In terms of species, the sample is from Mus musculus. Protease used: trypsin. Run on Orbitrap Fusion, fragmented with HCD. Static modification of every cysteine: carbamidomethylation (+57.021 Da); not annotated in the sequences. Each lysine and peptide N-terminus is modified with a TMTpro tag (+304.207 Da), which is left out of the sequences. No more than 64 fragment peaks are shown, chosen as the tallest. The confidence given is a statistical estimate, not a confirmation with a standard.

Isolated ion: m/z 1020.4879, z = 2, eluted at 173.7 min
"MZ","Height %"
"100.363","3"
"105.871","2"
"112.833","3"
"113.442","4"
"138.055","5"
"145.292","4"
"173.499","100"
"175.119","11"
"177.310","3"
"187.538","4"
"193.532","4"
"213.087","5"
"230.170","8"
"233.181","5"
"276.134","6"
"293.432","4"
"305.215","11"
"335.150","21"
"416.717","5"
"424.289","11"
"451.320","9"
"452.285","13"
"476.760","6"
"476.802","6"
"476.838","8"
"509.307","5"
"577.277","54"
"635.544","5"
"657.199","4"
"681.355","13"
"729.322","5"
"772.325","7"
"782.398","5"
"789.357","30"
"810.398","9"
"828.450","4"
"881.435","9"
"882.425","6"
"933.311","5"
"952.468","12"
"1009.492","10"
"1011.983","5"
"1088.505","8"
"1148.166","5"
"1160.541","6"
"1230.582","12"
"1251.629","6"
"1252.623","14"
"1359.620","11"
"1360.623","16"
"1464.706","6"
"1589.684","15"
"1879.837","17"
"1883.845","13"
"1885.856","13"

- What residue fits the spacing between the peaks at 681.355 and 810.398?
  The step is 129.043; glutamate (E) has residue mass 129.043 and matches it.

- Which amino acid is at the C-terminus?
  Arginine, R.

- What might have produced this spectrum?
  FGGDEAAGLEPDLECR (confidence 99%)

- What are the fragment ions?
  y(4) at 577.277, y(6) at 789.357, y(2) at 335.150, y(12) isotope at 1360.623, b(1) at 452.285, b(4) at 681.355, y(11) at 1230.582, b(7) at 952.468, intact tag at 305.215, a(1) at 424.289, y(1) at 175.119, y(12) at 1359.620, b(8) at 1009.492, b(6) at 881.435, b(5) at 810.398, y(9) at 1088.505, y(6)-NH3 at 772.325, b(10) at 1251.629, p-NH3^2+ at 1011.983, y(13)-NH3^2+ at 729.322, a(5) at 782.398, internal-PD at 213.087, b(2) at 509.307

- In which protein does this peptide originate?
  Alanine--tRNA ligase, cytoplasmic (Aars1, Q8BGQ7), residues 138 to 153.

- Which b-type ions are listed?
  b1, b2, b4, b5, b6, b7, b8 and b10.

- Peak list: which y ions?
  y1, y2, y4, y6, y9, y11 and y12.

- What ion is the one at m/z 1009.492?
  Peak at m/z 1009.492, assigned b(8): the first 8 residues (FGGDEAAG), charge 1+.